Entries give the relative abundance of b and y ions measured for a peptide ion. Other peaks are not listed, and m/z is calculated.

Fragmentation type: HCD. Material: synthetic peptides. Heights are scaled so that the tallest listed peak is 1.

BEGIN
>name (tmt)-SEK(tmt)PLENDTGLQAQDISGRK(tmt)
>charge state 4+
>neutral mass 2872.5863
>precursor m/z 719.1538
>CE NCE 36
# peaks
395.2608,1.00 = y5²⁺
686.3796,0.61 = b8²⁺
751.9280,0.51 = y12²⁺
765.4142,0.45 = b10²⁺
1043.0469,0.33 = b15²⁺
402.2550,0.29 = b3²⁺
571.8447,0.29 = b6²⁺
821.9562,0.26 = b11²⁺
866.4630,0.24 = y14²⁺
1036.0527,0.22 = y17²⁺
701.4042,0.21 = y11²⁺
885.9855,0.20 = b12²⁺
507.3234,0.16 = b5²⁺
376.2757,0.15 = y1
446.2448,0.15 = b2
930.9843,0.12 = y15²⁺
628.8661,0.11 = b7²⁺
616.3514,0.10 = y9²⁺
736.9035,0.10 = b9²⁺
809.4415,0.10 = y13²⁺
810.1235,0.10 = y18³⁺
921.5041,0.10 = b13²⁺
552.3221,0.07 = y8²⁺
803.5027,0.07 = b3
1103.6371,0.07 = y8
789.5144,0.06 = y5
904.5413,0.06 = y6
1032.6000,0.06 = y7
317.2022,0.05 = b1
672.8935,0.05 = y10²⁺
676.4304,0.05 = y4
853.1377,0.05 = y19³⁺
985.5334,0.05 = b14²⁺
987.5263,0.05 = y16²⁺
338.7188,0.04 = y4²⁺
450.7814,0.04 = b4²⁺
452.7743,0.04 = y6²⁺
516.8036,0.04 = y7²⁺
833.4465,0.04 = b19³⁺
1231.6956,0.04 = y9
1371.7521,0.03 = b8
295.2028,0.02 = y3²⁺
589.3983,0.02 = y3
691.0375,0.02 = y17³⁺
1013.6395,0.02 = b5
1099.5889,0.02 = b16²⁺
1502.8489,0.02 = y12
1642.9053,0.02 = b11
1401.8011,0.01 = y11
END

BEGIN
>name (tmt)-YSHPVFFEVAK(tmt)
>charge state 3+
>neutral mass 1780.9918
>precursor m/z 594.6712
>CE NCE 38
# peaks
393.2336,1.00 = b1
617.3245,0.47 = b3
407.2265,0.38 = b5²⁺
447.3128,0.38 = y2
309.1659,0.29 = b3²⁺
376.2757,0.23 = y1
546.3813,0.20 = y3
480.7607,0.15 = b6²⁺
480.2656,0.14 = b2
357.6923,0.13 = b4²⁺
675.4238,0.12 = y4
969.5607,0.10 = y6
822.4922,0.09 = y5
554.2949,0.03 = b7²⁺
618.8162,0.03 = b8²⁺
813.4457,0.02 = b5
END

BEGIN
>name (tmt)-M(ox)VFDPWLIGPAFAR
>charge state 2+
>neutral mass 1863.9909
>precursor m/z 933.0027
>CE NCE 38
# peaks
1127.6360,1.00 = y10
175.1190,0.15 = y1
618.3358,0.15 = y6
377.2056,0.14 = b1
738.3694,0.11 = b4
731.4199,0.07 = y7
561.3143,0.05 = y5
844.5040,0.05 = y8
476.2740,0.04 = b2
1242.6630,0.04 = y11
1389.7313,0.04 = y12
393.2245,0.03 = y3
246.1561,0.02 = y2
623.3424,0.02 = b3
1021.5015,0.02 = b6
1030.5833,0.02 = y9
1488.7998,0.02 = y13
1134.5856,0.01 = b7
END

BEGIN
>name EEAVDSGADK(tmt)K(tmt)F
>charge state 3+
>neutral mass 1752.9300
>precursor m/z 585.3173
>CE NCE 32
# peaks
663.3769,1.00 = y8²⁺
605.8635,0.50 = y7²⁺
748.4297,0.34 = y10²⁺
712.9111,0.27 = y9²⁺
562.3474,0.21 = y6²⁺
440.8047,0.14 = y3²⁺
259.0925,0.09 = b2
330.1296,0.07 = b3
498.3181,0.06 = y4²⁺
533.8367,0.05 = y5²⁺
523.3442,0.04 = y2
166.0863,0.01 = y1
812.9510,0.01 = y11²⁺
END

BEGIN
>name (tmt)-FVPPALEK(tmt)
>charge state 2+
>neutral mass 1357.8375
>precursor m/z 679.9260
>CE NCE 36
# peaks
883.5450,1.00 = y6
377.2386,0.91 = b1
476.3070,0.87 = b2
442.2762,0.39 = y6²⁺
786.4922,0.24 = y5
376.2757,0.18 = y1
505.3183,0.11 = y2
618.4024,0.10 = y3
982.6135,0.10 = y7
393.7498,0.08 = y5²⁺
689.4395,0.08 = y4
983.5764,0.03 = b7
573.3598,0.02 = b3
741.4497,0.02 = b5
854.5338,0.02 = b6
END

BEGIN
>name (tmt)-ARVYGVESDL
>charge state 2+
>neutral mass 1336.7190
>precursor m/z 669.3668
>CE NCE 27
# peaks
603.8195,1.00 = b9²⁺
502.7899,0.21 = b7²⁺
546.3060,0.10 = b8²⁺
247.1288,0.04 = y2
334.1609,0.03 = y3
438.2687,0.03 = b6²⁺
875.5300,0.03 = b6
1004.5726,0.03 = b7
132.1019,0.02 = y1
457.3084,0.02 = b2
463.2035,0.02 = y4
1091.6046,0.02 = b8
1206.6316,0.01 = b9
END

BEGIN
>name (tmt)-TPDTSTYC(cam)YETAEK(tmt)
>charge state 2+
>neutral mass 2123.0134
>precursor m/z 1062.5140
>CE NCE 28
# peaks
331.2179,1.00 = b1
543.2976,0.71 = b3
376.2757,0.43 = y1
677.4031,0.28 = y4
1793.8101,0.24 = y13
1581.7303,0.21 = y11
897.4087,0.20 = y13²⁺
505.3183,0.19 = y2
1129.5397,0.16 = y7
576.3555,0.15 = y3
969.5090,0.13 = y6
806.4457,0.12 = y5
644.3453,0.11 = b4
832.4250,0.10 = b6
995.4883,0.09 = b7
1292.6030,0.08 = y8
1393.6508,0.07 = y9
731.3773,0.06 = b5
1447.6249,0.06 = b10
1155.5189,0.05 = b8
1480.6827,0.05 = y10
1748.7523,0.04 = b13
1318.5823,0.03 = b9
END

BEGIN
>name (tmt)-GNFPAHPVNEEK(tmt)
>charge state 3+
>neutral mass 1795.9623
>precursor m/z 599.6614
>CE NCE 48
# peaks
548.3030,1.00 = b3
401.2346,0.66 = b2
716.3929,0.34 = b5
376.2757,0.26 = y1
645.3558,0.20 = b4
505.3183,0.17 = y2
748.4039,0.16 = y4
287.1917,0.12 = b1
634.3609,0.09 = y3
847.4723,0.05 = y5
944.5250,0.04 = y6
853.4518,0.02 = b6
427.2296,0.01 = b6²⁺
END

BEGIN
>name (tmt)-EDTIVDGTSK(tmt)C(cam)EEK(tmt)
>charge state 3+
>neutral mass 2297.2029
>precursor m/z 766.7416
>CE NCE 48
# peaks
474.2397,1.00 = b2
575.2874,0.53 = b3
359.2128,0.33 = b1
376.2757,0.26 = y1
688.3715,0.19 = b4
505.3183,0.12 = y2
902.4669,0.10 = b6
787.4399,0.07 = b5
794.3916,0.07 = y4
634.3609,0.05 = y3
670.3682,0.04 = y7²⁺
959.4883,0.03 = b7
619.8444,0.02 = y6²⁺
698.8790,0.02 = y8²⁺
END

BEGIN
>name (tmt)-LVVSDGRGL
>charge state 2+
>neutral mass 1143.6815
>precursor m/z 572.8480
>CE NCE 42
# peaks
402.2459,1.00 = y4
343.2543,0.47 = b1
442.3227,0.44 = b2
743.4501,0.32 = b5
541.3911,0.23 = b3
802.4418,0.20 = y8
189.1234,0.12 = y2
703.3734,0.11 = y7
628.4232,0.10 = b4
478.7899,0.08 = b7²⁺
132.1019,0.07 = y1
604.3049,0.07 = y6
800.4716,0.06 = b6
517.2729,0.04 = y5
345.2245,0.03 = y3
507.3007,0.02 = b8²⁺
END

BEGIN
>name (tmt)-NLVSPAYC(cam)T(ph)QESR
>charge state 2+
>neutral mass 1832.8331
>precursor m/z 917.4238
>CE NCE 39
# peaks
344.2131,1.00 = b1
457.2972,0.82 = b2
556.3656,0.56 = b3
643.3976,0.40 = b4
262.1510,0.35 = y2
811.4875,0.22 = b6
175.1190,0.21 = y1
519.2521,0.16 = y4
974.5508,0.12 = b7
391.1936,0.11 = y3
END